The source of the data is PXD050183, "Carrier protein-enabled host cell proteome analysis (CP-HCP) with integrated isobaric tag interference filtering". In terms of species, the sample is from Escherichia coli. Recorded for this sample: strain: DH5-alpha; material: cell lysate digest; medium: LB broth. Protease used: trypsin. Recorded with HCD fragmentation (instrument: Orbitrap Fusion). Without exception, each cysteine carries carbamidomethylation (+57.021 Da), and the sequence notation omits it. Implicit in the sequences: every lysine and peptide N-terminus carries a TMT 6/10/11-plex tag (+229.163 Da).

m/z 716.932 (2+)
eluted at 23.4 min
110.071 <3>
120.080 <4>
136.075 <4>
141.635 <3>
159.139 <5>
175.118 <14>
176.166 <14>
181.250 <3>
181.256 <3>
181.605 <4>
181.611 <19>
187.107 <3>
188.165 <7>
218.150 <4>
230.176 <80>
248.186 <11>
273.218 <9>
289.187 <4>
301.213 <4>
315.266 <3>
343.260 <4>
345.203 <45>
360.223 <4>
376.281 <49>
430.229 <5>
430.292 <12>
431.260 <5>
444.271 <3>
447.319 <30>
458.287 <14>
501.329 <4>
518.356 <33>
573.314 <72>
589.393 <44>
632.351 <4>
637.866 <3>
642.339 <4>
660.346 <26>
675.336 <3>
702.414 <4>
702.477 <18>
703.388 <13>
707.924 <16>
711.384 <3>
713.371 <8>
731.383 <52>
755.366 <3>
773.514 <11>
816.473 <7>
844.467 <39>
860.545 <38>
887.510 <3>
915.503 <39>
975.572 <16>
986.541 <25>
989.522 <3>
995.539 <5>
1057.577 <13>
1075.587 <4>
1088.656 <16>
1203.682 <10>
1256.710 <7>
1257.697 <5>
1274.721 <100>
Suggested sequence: DLDSAIAAAK
Confidence: 0.99
Close rivals: none
Theoretical neutral mass: 1431.8339 Da
Share of listed intensity explained: 64%
Cleavages seen: 9 of 9
Source protein: Pyridoxine/pyridoxal/pyridoxamine kinase (pdxK, Q8XBL0)
Position in protein: 173-182
Taxon: Escherichia coli
Neutral mass: 1431.849 Da
Residues the ladder does not order: none
Assigned peaks: 345.203 (b1), 376.281 (y1), 430.292 (a2), 447.319 (y2), 458.287 (b2), 501.329 (y3-NH3), 518.356 (y3), 573.314 (b3), 589.393 (y4), 632.351 (a4), 642.339 (b4-H2O), 660.346 (b4), 702.477 (y5), 703.388 (a5), 707.924 (prec-H2O²⁺), 713.371 (b5-H2O), 731.383 (b5), 773.514 (y6), 816.473 (a6), 844.467 (b6), 860.545 (y7), 887.510 (a7), 915.503 (b7), 975.572 (y8), 986.541 (b8), 1057.577 (b9), 1088.656 (y9)